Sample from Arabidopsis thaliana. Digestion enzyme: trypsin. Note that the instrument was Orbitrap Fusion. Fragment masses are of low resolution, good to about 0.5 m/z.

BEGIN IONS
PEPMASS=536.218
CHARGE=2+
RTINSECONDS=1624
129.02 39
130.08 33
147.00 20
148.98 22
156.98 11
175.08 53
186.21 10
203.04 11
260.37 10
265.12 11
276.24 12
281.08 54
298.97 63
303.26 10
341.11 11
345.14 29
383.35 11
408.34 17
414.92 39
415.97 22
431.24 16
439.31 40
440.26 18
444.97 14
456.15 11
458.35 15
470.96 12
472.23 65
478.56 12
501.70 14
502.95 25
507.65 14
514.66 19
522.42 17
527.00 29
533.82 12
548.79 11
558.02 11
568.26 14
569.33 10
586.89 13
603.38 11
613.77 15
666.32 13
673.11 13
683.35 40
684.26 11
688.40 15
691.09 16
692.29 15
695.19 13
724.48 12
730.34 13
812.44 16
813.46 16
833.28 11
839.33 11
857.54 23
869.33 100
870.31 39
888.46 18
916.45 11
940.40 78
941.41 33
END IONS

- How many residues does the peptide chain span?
  9 residues in total.

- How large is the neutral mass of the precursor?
  (m/z − 1.00728) × 2 = 1070.421 Da.

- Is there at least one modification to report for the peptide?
  Modifications to report: none.

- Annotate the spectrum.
  147.00 is y1 | 276.24 is y2 | 439.31 is y3 | 568.26 is y4 | 683.35 is y5 | 812.44 is y6 | 869.33 is y7 | 940.40 is y8 | 470.96 is y8++ | 203.04 is b2 | 129.02 is y1-H2O | 175.08 is a2 | 684.26 is y5 isotope | 870.31 is y7 isotope | 941.41 is y8 isotope

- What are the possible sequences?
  {"MAGEDEYEK": 0.99}